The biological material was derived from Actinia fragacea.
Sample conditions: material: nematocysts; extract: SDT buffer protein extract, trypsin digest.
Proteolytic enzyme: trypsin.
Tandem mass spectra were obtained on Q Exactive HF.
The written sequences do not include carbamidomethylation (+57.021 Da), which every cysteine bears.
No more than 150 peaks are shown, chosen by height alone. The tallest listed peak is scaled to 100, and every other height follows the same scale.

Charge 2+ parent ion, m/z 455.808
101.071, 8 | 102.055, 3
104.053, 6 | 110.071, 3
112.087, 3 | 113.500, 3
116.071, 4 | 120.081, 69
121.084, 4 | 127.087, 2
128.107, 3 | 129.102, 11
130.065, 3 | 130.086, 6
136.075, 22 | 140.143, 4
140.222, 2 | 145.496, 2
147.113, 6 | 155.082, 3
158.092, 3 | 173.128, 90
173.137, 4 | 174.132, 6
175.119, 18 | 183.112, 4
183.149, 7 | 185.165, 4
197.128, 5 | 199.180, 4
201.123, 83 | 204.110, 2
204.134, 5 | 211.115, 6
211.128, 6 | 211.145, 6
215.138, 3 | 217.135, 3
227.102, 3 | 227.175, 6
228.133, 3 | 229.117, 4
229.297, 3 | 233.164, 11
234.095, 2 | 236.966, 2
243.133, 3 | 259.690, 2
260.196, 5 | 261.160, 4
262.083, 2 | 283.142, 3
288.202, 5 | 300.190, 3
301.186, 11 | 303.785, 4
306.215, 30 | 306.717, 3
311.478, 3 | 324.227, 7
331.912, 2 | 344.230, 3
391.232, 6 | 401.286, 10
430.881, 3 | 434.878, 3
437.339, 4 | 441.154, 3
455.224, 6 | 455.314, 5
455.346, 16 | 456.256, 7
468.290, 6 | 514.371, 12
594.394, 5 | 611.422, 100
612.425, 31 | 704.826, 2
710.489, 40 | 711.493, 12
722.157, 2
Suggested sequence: TVVPLLLR
ID confidence: firm, 99%
Alternatives: none close
Modified residues: none; Molecular formula: C43H79N11O10; Calculated monoisotopic mass: 909.6011 Da; Intensity explained: 60%; Bonds covered: 6 of 7; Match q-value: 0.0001; Order taken from the database: T1-V2
Peak labels:
- imm(R-17), 112.087
- y1-17, 158.092
- a2, 173.128
- a2 isotope, 174.132
- y1, 175.119
- b2-18, 183.112
- internal PL-28, 183.149
- internal VP, 197.128
- internal LL-28, 199.180
- b2, 201.123
- internal PL, 211.145
- internal LL, 227.175
- y2, 288.202
- b3, 300.190
- y5^2, 306.215
- y5^2 isotope, 306.717
- internal PLL, 324.227
- y3, 401.286
- y4, 514.371
- y5-17, 594.394
- y5, 611.422
- y5 isotope, 612.425
- y6, 710.489
- y6 isotope, 711.493